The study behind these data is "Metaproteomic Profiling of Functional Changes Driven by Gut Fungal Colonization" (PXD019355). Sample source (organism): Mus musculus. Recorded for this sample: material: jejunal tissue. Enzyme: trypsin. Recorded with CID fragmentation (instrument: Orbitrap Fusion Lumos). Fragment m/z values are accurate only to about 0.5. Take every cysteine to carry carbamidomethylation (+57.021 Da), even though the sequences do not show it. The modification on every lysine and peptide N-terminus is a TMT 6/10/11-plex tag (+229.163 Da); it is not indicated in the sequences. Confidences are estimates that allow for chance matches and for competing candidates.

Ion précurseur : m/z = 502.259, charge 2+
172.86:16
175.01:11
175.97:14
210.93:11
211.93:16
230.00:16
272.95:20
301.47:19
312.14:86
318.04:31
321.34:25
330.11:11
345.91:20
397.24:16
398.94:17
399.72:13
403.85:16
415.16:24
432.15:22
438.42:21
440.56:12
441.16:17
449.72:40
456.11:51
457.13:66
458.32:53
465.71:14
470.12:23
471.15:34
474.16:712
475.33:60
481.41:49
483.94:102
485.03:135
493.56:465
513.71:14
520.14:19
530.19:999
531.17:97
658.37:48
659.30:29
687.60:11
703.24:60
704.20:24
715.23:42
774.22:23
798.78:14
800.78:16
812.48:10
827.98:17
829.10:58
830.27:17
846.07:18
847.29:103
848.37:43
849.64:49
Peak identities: 474.16 = y4+ | 703.24 = y6+ | 415.16 = b2+ | 530.19 = b3+ | 658.37 = b4+ | 715.23 = b5+ | 456.11 = y4-H2O+ | 457.13 = y4-NH3+ | 493.56 = precursor-H2O++ | 475.33 = y4+ M+1 | 531.17 = b3+ M+1 | 704.20 = y6+ M+1
Best hit: ANDQGNR (prob. 0.99)
Formula: C36[13C]4H67N14[15N]O15
Share of listed intensity explained: 67%
Peptide ends: one end was not made by the enzyme